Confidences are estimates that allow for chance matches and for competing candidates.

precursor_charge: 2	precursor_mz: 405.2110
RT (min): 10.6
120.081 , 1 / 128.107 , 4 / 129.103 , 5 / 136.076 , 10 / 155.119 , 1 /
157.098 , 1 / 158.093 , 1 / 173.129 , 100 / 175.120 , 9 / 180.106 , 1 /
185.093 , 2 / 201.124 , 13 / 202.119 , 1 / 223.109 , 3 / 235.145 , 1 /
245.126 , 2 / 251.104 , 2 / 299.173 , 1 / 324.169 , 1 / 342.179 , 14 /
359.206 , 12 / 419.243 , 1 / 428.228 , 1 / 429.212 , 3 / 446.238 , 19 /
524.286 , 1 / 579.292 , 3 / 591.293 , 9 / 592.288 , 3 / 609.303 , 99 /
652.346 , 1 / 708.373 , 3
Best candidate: TVYSPSR
Reliability: 99%
Next best: -
Matched intensity: 91%; Backbone bonds with an ion: 5 of 6; Source protein: Histone-lysine N-methyltransferase SETD5 (SETD5, Q9C0A6); Protein positions: 1230-1236; Protein's organism: Homo sapiens; Neutral mass: 808.407 Da; Order not fixed by the main ion series: P5-S6
Identified fragments:
a2: 173.129
y5: 609.303
y4: 446.238
y3-NH3: 342.179
b2: 201.124
y3: 359.206
imm(Y): 136.076
y1: 175.120
y5-H2O: 591.293
int(YS-CO): 223.109
y6: 708.373
y4-NH3: 429.212
int(SP): 185.093
int(YS): 251.104
y2-NH3: 245.126
int(SP-CO): 157.098
y1-NH3: 158.093
y4-H2O: 428.228

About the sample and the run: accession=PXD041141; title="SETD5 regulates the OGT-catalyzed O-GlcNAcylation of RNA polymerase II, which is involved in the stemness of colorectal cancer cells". The sample was prepared from Homo sapiens. Sample conditions: strain: HEK293T; material: cells, anti-FLAG immunoprecipitate (SETD5 gel band); genotype: Flag-SETD5 and OGT overexpression; treatment: Thiamet-G (OGA inhibitor); extract: anti-FLAG immunoprecipitation, in-gel tryptic digest. Digestion protease: trypsin. Precursors were fragmented using HCD; instrument: Orbitrap Fusion Lumos.